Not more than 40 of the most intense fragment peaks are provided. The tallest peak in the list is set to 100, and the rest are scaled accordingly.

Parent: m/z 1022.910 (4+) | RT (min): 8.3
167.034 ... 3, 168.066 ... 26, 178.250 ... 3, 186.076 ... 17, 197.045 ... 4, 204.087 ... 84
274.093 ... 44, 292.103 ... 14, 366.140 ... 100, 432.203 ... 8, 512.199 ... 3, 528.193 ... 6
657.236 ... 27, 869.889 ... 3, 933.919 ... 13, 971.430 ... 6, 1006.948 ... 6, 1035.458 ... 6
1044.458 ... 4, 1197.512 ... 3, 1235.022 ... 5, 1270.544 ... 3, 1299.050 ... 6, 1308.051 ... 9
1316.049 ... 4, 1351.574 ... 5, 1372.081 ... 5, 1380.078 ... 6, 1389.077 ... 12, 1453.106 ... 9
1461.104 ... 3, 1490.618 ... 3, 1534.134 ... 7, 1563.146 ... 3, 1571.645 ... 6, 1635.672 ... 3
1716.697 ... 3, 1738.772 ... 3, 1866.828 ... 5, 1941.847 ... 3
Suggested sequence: no reliable match
Observed mass: 4087.611 Da

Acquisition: The biological source of the sample is Homo sapiens. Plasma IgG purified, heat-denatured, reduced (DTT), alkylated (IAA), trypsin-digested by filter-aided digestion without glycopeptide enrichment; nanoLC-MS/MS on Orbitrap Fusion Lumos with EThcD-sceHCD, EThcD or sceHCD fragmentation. The proteins underwent trypsin digestion. The instrument in this experiment was Orbitrap Fusion Lumos; ions were fragmented by HCD.